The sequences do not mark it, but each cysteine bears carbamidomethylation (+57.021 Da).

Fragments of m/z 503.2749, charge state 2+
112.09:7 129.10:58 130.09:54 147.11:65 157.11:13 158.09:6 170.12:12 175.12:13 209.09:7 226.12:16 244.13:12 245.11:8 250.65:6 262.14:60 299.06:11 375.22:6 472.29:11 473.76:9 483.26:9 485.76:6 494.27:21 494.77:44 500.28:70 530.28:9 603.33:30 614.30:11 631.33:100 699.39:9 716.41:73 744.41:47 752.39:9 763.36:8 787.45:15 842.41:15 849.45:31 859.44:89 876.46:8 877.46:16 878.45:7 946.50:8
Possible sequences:
  RK[hydroxyisobutyryl]EMIDK: highly likely
Mods: hydroxyisobutyrylation on K2
Molecular formula: C42H76N12O14S
Calculated monoisotopic mass: 1004.5325 Da
Matched intensity: 81%
Bonds covered: 5 of 6
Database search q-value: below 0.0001
Protein match: Spectrin beta chain, non-erythrocytic 1 (Sptbn1, Q62261)
Measured neutral mass: 1004.535 Da
Order not shown by the fragments: K2-E3
Fragment assignments:
* 112.09 = immonium R-NH3
* 129.10 = y(1)-H2O
* 130.09 = y(1)-NH3
* 147.11 = y(1)
* 244.13 = y(2)-H2O
* 245.11 = y(2)-NH3
* 262.14 = y(2)
* 375.22 = y(3)
* 472.29 = a(3)
* 483.26 = b(3)-NH3
* 494.27 = p-H2O++
* 494.77 = p-NH3++
* 500.28 = b(3)
* 603.33 = a(4)
* 614.30 = b(4)-NH3
* 631.33 = b(4)
* 716.41 = a(5)
* 744.41 = b(5)
* 842.41 = b(6)-NH3
* 849.45 = y(6)
* 859.44 = b(6)

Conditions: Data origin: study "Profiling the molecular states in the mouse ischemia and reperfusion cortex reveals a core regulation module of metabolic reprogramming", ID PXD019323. The sample derives from Mus musculus. Proteins were subjected to digestion with trypsin. Spectra were acquired by HCD fragmentation; the instrument was Q Exactive Plus.